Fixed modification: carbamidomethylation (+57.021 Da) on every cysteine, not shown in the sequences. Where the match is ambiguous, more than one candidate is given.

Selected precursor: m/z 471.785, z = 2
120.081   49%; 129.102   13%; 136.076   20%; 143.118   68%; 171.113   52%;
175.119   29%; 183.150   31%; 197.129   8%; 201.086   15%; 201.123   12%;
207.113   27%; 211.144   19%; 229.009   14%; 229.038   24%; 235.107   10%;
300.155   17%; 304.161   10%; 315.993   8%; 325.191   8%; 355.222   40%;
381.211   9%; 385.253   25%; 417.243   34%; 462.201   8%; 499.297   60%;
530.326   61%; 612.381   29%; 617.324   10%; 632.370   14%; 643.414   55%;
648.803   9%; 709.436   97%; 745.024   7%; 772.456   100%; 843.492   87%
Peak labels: 143.118 a2; 171.113 b2; 175.119 y1; 201.086 int. AE; 300.155 b3; 304.161 y2; 417.243 y3; 530.326 y4; 643.414 y5; 772.456 y6; 843.492 y7
Best hit: VAELLLER
Match confidence: 99%
Modified residues: none
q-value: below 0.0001

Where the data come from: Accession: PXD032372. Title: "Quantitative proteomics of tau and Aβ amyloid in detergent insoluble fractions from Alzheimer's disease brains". Source organism: Homo sapiens. Sample details: material: frontal cortex; clinical group: Alzheimer's disease. Digested with trypsin. Fragmentation was carried out by HCD, with Orbitrap Eclipse as the instrument.